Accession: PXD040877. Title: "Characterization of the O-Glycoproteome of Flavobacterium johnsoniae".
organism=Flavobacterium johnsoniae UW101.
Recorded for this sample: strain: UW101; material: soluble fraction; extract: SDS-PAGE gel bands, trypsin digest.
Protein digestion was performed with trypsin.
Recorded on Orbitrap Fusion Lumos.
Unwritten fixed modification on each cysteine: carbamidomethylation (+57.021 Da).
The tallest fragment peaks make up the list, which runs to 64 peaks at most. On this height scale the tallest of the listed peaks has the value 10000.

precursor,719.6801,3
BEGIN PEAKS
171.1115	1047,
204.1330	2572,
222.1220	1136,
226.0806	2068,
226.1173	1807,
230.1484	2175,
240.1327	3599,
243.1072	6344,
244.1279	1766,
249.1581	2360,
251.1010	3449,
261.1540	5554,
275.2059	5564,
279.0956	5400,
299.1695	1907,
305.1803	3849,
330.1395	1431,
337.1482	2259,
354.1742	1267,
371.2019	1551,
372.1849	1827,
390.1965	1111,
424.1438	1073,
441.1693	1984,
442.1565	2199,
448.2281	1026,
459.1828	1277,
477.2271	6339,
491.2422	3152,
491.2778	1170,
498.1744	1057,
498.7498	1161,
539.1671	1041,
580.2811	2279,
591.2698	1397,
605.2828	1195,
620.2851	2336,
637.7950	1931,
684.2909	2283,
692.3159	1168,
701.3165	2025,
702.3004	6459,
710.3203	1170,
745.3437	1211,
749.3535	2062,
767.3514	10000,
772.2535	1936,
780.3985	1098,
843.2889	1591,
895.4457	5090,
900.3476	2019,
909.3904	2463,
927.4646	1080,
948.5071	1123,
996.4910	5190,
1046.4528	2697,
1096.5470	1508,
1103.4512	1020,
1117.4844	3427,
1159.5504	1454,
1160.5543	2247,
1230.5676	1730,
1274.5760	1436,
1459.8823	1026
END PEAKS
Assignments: 275.2059 (y2), 491.2778 (y4), 749.3535 (y6), 909.3904 (y7), 1046.4528 (y8), 1117.4844 (y9), 1230.5676 (y10), 240.1327 (b2), 354.1742 (b3), 780.3985 (b7), 927.4646 (b8), 222.1220 (b2-18), 337.1482 (b3-17)
Suggested sequence: [Gln->pyro-Glu]-QKNQGLQFIAHCEETDKK
Match confidence: 0.99
Lower-ranked matches: none in contention
Modified residues: cyclisation to pyroglutamate on the N-terminus; Elemental formula: C92H145N27O31S; Explained intensity: 19%; Bond coverage: 10 of 17; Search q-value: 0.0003; Protein: Ribosomal RNA small subunit methyltransferase E (Fjoh_4594, A5FB28); Organism: Flavobacterium johnsoniae; Precursor neutral mass: 2156.018 Da; Stretches of unproven order: Q1-K2, Q4-Q7, T15-D16
Probable co-eluting peptide: YDYTKFEGETGK/2 at m/z 719.32, with 204.1330 (y2), 279.0956 (b2), 305.1803 (y3), 442.1565 (b3), 491.2422 (y5), 620.2851 (y6), 767.3514 (y7), 895.4457 (y8), 996.4910 (y9), 1159.5504 (y10), 1274.5760 (y11)